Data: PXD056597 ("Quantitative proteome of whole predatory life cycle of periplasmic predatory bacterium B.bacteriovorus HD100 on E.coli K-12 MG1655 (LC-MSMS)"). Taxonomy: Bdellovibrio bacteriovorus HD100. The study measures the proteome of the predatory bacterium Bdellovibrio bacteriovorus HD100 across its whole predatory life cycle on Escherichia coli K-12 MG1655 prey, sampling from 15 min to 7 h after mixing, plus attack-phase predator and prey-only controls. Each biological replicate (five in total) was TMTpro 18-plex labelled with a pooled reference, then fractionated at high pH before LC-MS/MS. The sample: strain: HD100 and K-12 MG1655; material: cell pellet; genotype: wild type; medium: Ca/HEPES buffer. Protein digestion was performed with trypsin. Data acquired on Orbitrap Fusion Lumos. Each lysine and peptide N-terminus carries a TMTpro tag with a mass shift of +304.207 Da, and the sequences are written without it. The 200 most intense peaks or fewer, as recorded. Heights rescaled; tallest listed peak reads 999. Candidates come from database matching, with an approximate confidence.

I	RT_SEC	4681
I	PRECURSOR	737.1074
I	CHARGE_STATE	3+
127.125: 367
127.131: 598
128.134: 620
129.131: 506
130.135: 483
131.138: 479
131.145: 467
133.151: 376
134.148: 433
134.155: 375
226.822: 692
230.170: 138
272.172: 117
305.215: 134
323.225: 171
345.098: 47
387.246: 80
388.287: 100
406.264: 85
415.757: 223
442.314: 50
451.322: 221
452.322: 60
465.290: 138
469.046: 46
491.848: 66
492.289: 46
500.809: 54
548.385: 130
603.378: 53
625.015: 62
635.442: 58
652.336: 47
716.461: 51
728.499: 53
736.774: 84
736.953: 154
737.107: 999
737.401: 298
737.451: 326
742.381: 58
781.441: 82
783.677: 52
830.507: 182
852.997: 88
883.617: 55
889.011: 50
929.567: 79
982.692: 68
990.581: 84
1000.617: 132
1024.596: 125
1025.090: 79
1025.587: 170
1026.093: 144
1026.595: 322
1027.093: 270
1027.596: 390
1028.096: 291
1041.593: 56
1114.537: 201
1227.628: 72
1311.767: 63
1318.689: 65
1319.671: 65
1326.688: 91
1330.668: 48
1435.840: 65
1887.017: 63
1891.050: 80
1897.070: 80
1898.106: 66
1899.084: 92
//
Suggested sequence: TVFESMDLVKK, 0.99
Mods: only the fixed ones
Calculated monoisotopic mass: 2208.3010 Da
Error: -0.3 ppm
Matched intensity: 53%
Backbone bonds with an ion: 7 of 10
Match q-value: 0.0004
From protein: Uncharacterized protein (Bd0794, Q6MPQ3)
Explained peaks: 451.322 = y1 | 883.617 = y2 | 442.314 = y2++ | 982.692 = y3 | 491.848 = y3++ | 548.385 = y4++ | 852.997 = y9++ | 406.264 = b1 | 781.441 = b4 | 1114.537 = b7 | 1227.628 = b8 | 1326.688 = b9 | 737.107 = prec+++ | 305.215 = whole tag | 127.125 = reporter | 127.131 = reporter | 128.134 = reporter | 129.131 = reporter | 130.135 = reporter | 131.138 = reporter | 131.145 = reporter | 133.151 = reporter | 134.148 = reporter | 134.155 = reporter | 452.322 = y1 isotope